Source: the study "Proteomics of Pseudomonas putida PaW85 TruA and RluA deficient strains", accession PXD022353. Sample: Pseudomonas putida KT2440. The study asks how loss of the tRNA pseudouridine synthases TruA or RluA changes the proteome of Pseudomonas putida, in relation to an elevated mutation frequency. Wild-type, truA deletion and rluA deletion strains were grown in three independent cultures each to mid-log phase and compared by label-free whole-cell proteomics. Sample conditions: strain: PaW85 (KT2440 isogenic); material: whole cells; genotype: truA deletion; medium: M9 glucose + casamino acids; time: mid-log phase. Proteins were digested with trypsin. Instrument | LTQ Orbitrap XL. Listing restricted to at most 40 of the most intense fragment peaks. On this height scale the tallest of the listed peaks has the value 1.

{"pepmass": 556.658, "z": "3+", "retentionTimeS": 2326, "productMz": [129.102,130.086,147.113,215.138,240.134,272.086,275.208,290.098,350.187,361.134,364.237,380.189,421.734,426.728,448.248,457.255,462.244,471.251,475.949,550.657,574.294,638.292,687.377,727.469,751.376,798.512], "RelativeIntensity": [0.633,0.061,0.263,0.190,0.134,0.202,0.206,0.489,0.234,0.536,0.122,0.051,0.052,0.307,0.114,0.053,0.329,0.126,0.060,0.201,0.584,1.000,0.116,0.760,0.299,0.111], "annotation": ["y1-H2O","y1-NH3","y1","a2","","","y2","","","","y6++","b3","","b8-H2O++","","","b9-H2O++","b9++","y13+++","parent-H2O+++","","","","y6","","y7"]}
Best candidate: ELHKGAPHAPLIEKK
How sure: possible
Close rivals: ELHKGAPHAPLLEKK, possible